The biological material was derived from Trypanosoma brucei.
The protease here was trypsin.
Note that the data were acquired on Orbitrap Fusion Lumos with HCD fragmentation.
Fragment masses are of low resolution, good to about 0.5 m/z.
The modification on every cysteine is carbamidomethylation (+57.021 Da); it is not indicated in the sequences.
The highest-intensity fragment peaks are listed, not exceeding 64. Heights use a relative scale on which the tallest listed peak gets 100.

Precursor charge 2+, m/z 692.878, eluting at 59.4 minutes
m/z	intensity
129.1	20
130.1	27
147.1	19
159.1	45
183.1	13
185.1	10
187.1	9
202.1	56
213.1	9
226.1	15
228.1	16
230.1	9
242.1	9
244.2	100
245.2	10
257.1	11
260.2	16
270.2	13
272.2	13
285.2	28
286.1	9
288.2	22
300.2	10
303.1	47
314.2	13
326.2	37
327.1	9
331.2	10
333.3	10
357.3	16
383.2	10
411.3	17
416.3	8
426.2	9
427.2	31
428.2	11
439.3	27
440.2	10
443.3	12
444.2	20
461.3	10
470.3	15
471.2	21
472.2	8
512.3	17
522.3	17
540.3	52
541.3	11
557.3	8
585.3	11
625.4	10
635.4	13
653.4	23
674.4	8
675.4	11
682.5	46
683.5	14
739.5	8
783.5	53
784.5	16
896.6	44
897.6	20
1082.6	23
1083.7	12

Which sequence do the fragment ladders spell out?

Precursor record: m/z 692.878 | charge 2+ | neutral mass 1383.741 Da.

y-ion ladder, read starting at the C-terminus, from H2O plus a proton (19.018):
y1 147.1: +128.1 = K/Q
y2 244.2: +97.1 = P
y3 357.3: +113.1 = L/I
y4 470.3: +113.0 = L/I
y6 682.5: +212.2 = possibly D + P, or L/I + V (order not shown)
y7 783.5: +101.0 = T
y8 896.6: +113.1 = L/I
y9 1082.6: +186.0 = W
Remaining mass between the last y ion and MH+: 302.1 = a stretch of undetermined residues

From a start of one proton (1.007), the b ions read from the N-terminal end:
b2 202.1: +201.1 = possibly N + S (order not shown)
b3 303.1: +101.0 = T

Sequence with mass gaps: (201.1 Da)TWLT(212.2 Da)LLP(K/Q). L is written for L/I.

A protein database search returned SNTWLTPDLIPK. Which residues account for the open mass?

201.1: SN, 201.075 by calculation
212.2: PD, 212.080 by calculation
Total: 1383.740 Da calculated, 1383.741 Da from the precursor.

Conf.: 99%
Matched peaks:
147.1 → y1 +K
244.2 → y2 +P
357.3 → y3 +I
470.3 → y4 +L
682.5 → y6 +PD
783.5 → y7 +T
896.6 → y8 +L
1082.6 → y9 +W
202.1 → b2 +SN
303.1 → b3 +T
129.1 → y1-H2O
130.1 → y1-NH3
226.1 → y2-H2O
185.1 → b2-NH3
285.2 → b3-H2O
471.2 → b4-H2O
461.3 → a4
675.4 → a6
585.3 → y5 or b5-NH3
159.1 → Imm-W
683.5 → y6+i
784.5 → y7+i
897.6 → y8+i
1083.7 → y9+i